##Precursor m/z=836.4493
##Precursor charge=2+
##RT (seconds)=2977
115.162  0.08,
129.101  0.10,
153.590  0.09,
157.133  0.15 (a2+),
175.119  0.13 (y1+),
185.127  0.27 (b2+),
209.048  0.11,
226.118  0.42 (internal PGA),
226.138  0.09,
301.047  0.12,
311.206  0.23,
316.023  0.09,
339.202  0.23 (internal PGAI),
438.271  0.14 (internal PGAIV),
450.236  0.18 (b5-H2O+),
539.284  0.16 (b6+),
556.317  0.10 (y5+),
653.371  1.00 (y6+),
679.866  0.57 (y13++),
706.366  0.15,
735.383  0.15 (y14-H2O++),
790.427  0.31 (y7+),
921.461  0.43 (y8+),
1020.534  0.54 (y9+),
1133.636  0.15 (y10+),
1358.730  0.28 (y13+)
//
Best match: LAEPGAIVMHPGPINR (near certain)
Modifications: none; Precursor error: -5.1 ppm; Bonds covered: 9 of 15; Organism: Nitrospira moscoviensis; Order not fixed by the main ion series: L1-A2, P4-A6, G12-N15

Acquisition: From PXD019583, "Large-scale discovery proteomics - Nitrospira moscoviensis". The sample was sourced from Nitrospira moscoviensis. The sample: run type: fraction series; strain: M-1; genome: NZ_CP011801.1; material: cells; medium: NOB mineral salts medium with nitrite; setting: membrane bioreactor, steady state; extract: soluble protein fraction, high pH reversed-phase fractionated; fraction: high pH fraction 6. Protein cleavage by trypsin. MS/MS acquired on Q Exactive.